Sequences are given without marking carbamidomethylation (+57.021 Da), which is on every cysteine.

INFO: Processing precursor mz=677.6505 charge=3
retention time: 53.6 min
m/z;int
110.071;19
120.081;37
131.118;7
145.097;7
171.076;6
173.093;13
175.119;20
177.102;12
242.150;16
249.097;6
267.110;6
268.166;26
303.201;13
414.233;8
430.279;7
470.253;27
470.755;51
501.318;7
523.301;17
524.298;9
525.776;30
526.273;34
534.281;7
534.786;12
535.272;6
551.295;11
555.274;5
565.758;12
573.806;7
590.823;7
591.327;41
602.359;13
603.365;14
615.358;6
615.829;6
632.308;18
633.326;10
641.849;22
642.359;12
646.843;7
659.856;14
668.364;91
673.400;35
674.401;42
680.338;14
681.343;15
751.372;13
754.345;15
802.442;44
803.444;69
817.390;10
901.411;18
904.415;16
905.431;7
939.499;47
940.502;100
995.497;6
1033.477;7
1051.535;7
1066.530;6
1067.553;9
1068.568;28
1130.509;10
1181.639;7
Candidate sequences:
1) SEHGPVFFPESGQPDCLK (0.90)
Error: +4.6 ppm; Intensity explained: 13%; Backbone bonds with an ion: 6 of 17; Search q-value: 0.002; Protein: Zinc finger protein 512 (Zfp512, A0A8I6A0X6); Location: 311-328; Measured neutral mass: 2029.930 Da
Annotated peaks:
mz,ion
110.071,imm(H)
120.081,imm(F)
565.758,y10 2+
632.308,y5
754.345,b7
817.390,y7
901.411,b8
904.415,y8
1033.477,y9
1130.509,y10

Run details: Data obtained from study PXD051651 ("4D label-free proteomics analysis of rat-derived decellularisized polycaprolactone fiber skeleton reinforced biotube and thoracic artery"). Material from Rattus norvegicus was analysed. Conditions of this sample: material: decellularized polycaprolactone fiber reinforced biotube. Protease: trypsin. Note that the data were acquired on Orbitrap Fusion with HCD fragmentation.